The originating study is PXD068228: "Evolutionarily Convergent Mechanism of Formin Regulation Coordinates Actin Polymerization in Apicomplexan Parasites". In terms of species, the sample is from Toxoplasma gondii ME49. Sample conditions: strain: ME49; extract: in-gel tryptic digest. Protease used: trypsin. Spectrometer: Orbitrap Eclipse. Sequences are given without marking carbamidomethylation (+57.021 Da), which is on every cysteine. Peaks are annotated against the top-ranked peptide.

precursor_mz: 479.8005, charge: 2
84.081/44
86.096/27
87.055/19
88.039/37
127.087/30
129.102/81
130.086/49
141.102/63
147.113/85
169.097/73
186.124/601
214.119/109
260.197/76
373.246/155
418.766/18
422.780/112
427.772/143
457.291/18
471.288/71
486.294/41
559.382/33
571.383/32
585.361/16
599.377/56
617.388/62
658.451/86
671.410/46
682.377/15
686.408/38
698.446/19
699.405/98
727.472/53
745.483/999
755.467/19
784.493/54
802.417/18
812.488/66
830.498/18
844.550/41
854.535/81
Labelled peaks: 147.11 y1+ +K, 260.20 y2+ +L, 559.38 y4+ +K(+42.05)E, 658.45 y5+ +V, 745.48 y6+ +S, 373.25 y6++, 844.55 y7+ +V, 422.78 y7++, 214.12 b2+ +NV, 699.41 b6+, 812.49 b7+ +L, 129.10 y1-H2O+, 130.09 y1-NH3+, 727.47 y6-H2O+, 682.38 b6-NH3+, 87.06 a1+, 186.12 a2+, 671.41 a6+, 784.49 a7+, 471.29 precursor-NH3++, 486.29 int. SVK(+42.05)E, 84.08 immonium K-NH3, 86.10 immonium L/I
Candidate sequences:
1) NVSVK(+42.05)ELK - 90%
Mods: trimethylation on K5 | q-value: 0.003 | Taxon: Toxoplasma gondii | Observed mass: 957.586 Da